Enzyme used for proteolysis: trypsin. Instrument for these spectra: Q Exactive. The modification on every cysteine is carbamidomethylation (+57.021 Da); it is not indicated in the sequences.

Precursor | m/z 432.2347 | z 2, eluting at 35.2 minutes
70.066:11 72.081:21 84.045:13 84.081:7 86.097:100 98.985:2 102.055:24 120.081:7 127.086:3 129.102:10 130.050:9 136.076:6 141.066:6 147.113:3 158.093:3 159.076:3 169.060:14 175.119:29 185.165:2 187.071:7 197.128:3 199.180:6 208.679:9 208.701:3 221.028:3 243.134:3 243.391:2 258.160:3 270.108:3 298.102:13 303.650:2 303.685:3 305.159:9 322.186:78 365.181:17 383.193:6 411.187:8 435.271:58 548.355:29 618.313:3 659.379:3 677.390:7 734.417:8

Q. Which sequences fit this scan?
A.
1. EGELIFR 99%

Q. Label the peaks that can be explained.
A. 175.119 (y1 +R), 322.186 (y2 +F), 435.271 (y3 +I), 548.355 (y4 +L), 677.390 (y5 +E), 734.417 (y6 +G), 187.071 (b2 +EG), 158.093 (y1-NH3), 305.159 (y2-NH3), 169.060 (b2-H2O), 298.102 (b3-H2O), 411.187 (b4-H2O), 102.055 (a1), 159.076 (a2), 243.134 (int. EL), 84.045 (immonium E-H2O), 86.097 (immonium L/I), 120.081 (immonium F)

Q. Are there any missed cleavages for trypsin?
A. It has none.

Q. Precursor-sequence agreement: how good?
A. From the calculated m/z, 432.2347, an error of 0.0 ppm follows.